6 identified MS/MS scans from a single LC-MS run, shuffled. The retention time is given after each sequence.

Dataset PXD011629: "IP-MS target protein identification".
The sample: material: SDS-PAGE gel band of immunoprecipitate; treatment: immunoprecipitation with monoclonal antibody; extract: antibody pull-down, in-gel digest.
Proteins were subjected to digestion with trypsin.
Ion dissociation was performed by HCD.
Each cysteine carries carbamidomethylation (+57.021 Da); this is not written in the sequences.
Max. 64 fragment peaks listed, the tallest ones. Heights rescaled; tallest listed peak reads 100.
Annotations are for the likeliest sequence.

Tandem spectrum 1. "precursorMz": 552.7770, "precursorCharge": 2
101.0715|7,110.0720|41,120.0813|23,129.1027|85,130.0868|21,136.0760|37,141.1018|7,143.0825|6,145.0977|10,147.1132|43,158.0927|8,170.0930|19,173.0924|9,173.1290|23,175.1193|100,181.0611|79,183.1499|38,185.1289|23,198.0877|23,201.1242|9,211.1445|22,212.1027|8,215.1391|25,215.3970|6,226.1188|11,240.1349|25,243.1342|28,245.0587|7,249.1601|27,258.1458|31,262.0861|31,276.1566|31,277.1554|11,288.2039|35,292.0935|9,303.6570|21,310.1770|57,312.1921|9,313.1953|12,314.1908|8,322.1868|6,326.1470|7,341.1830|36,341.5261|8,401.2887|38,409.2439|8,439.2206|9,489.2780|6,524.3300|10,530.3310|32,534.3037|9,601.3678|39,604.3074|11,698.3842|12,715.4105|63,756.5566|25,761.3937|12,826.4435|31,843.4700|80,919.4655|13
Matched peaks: 175.1193 (y1+), 288.2039 (y2+), 401.2887 (y3+), 530.3310 (y4+), 601.3678 (y5+), 715.4105 (y6+), 843.4700 (y7+), 262.0861 (b2+), 158.0927 (y1-NH3+), 698.3842 (y6-NH3+), 826.4435 (y7-NH3+), 198.0877 (b2-CH4SO+), 245.0587 (b2-NH3+), 326.1470 (b3-CH4SO+), 101.0715 (imm(Q))
Best match: NM[Oxidation]QNAEIIR
Reliability: 0.99
Recorded at 30.4 min

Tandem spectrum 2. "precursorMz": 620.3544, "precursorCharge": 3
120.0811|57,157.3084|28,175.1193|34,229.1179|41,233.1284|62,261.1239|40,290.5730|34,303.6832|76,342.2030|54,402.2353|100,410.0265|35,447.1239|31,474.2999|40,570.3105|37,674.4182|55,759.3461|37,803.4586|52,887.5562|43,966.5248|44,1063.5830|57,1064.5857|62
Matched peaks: 175.1193 (y1+), 474.2999 (y4+), 674.4182 (y6+), 803.4586 (y7+), 402.2353 (y7++), 966.5248 (y8+), 1063.5830 (y9+), 229.1179 (b2+), 342.2030 (b3+), 570.3105 (b5+), 233.1284 (int(PY-CO)), 261.1239 (int(PY)), 1064.5857 (y9+ M+1)
Best match: EVILDLIPYESIVVTR
Reliability: 0.99
Recorded at 63.8 min

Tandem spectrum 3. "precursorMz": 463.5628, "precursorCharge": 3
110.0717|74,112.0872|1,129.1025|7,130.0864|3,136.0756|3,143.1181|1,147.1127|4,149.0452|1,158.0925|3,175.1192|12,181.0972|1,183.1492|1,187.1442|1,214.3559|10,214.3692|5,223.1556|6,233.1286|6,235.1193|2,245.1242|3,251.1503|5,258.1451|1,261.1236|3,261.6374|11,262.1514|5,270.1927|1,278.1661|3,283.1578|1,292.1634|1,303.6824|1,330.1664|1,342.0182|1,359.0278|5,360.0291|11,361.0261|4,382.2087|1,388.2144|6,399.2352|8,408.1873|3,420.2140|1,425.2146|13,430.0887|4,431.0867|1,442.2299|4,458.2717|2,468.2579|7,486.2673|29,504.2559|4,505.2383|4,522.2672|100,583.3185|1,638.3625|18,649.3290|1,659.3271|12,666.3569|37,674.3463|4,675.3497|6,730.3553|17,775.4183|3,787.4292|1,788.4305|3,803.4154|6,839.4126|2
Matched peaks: 175.1192 (y1+), 262.1514 (y2+), 425.2146 (y3+), 522.2672 (y4+), 261.6374 (y4++), 659.3271 (y5+), 330.1664 (y5++), 270.1927 (b2+), 399.2352 (b3+), 486.2673 (b4+), 583.3185 (b5+), 292.1634 (b5++), 730.3553 (b6+), 158.0925 (y1-NH3+), 245.1242 (y2-NH3+), 408.1873 (y3-NH3+), 504.2559 (y4-H2O+), 505.2383 (y4-NH3+), 839.4126 (y7-CH4SO+), 382.2087 (b3-NH3+), 468.2579 (b4-H2O+), 283.1578 (b5-H2O++), 666.3569 (b6-CH4SO+), 803.4154 (b7-CH4SO+), 458.2717 (a4+), 442.2299 (parent-CH4SO+++), 233.1286 (int(PY-CO)), 235.1193 (int(HP)), 261.1236 (int(PY)), 110.0717 (imm(H)), 112.0872 (imm(R-NH3)), 136.0756 (imm(Y))
Best match: RIESPM[Oxidation]HPYSR
Reliability: 0.99
Recorded at 25.4 min

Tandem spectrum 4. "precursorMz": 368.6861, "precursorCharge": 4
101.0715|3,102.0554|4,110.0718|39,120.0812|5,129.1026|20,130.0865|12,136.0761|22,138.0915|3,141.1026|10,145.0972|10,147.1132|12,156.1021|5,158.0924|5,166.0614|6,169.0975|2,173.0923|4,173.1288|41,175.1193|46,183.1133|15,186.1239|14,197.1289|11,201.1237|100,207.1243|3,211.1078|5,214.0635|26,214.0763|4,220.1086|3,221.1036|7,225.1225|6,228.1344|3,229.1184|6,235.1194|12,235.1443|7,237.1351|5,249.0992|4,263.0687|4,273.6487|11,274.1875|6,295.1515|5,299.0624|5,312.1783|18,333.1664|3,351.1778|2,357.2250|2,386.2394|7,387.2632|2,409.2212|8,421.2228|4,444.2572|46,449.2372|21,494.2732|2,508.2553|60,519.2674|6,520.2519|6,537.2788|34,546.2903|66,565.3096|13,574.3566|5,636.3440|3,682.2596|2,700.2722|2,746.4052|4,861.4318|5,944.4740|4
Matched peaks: 175.1193 (y1+), 312.1783 (y2+), 449.2372 (y3+), 225.1225 (y3++), 546.2903 (y4+), 273.6487 (y4++), 746.4052 (y6+), 861.4318 (y7+), 228.1344 (b2+), 158.0924 (y1-NH3+), 295.1515 (y2-NH3+), 944.4740 (y8-CH4SO+), 211.1078 (b2-NH3+), 351.1778 (int(NVH)), 110.0718 (imm(H))
Best match: LNVHM[Oxidation]DSIPHHR
Reliability: 0.99
Recorded at 27.2 min

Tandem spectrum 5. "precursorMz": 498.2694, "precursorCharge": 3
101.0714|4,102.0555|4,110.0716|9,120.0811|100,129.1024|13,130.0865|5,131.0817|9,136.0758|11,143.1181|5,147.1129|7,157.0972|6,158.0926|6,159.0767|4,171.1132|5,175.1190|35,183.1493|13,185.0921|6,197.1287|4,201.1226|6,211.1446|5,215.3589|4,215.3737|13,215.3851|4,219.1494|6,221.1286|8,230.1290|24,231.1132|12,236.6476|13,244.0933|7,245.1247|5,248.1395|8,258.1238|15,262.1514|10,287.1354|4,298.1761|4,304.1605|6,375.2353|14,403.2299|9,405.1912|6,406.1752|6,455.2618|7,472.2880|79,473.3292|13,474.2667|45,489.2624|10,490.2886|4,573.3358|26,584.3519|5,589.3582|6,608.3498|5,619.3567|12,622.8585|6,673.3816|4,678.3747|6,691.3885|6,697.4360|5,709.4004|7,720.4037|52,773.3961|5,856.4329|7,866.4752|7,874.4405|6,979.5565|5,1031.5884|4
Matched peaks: 175.1190 (y1+), 262.1514 (y2+), 375.2353 (y3+), 472.2880 (y4+), 236.6476 (y4++), 619.3567 (y5+), 720.4037 (y6+), 1031.5884 (y9+), 622.8585 (y11++), 673.3816 (y12++), 773.3961 (b7+), 874.4405 (b8+), 158.0926 (y1-NH3+), 245.1247 (y2-NH3+), 455.2618 (y4-NH3+), 185.0921 (b2-CH4SO+), 709.4004 (b7-CH4SO+), 856.4329 (b8-H2O+), 131.0817 (int(TG-CO)), 159.0767 (int(TG)), 183.1493 (int(PI-CO)), 201.1226 (int(IS)), 211.1446 (int(PI)), 298.1761 (int(PIS)), 120.0811 (imm(F))
Best match: M[Oxidation]TGRPTLTFPISR
Reliability: 0.99
Recorded at 44.3 min

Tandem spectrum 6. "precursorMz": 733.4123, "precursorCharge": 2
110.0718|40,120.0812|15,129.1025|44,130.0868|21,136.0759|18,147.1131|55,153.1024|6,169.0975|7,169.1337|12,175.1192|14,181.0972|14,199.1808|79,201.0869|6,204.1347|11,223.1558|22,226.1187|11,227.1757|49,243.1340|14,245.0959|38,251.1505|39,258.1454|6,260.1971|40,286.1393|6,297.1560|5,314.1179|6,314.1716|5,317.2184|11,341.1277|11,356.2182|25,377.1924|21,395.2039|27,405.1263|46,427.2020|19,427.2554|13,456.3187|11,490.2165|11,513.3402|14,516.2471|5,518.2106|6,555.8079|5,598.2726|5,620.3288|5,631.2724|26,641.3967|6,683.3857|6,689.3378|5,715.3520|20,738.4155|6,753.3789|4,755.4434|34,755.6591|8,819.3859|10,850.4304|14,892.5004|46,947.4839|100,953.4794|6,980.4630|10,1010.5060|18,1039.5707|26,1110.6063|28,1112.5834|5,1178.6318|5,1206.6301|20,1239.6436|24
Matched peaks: 147.1131 (y1+), 260.1971 (y2+), 456.3187 (y4+), 513.3402 (y5+), 641.3967 (y6+), 755.4434 (y7+), 892.5004 (y8+), 1039.5707 (y9+), 1110.6063 (y10+), 555.8079 (y10++), 1239.6436 (y11+), 620.3288 (y11++), 227.1757 (b2+), 356.2182 (b3+), 427.2554 (b4+), 953.4794 (b8+), 1010.5060 (b9+), 1206.6301 (b11+), 129.1025 (y1-H2O+), 130.0868 (y1-NH3+), 738.4155 (y7-NH3+), 199.1808 (a2+), 1178.6318 (a11+), 201.0869 (int(EA)), 243.1340 (int(LE)), 314.1716 (int(LEA)), 110.0718 (imm(H)), 120.0812 (imm(F))
Best match: LLEAFHNQGPVIK
Reliability: 0.99
Recorded at 41.7 min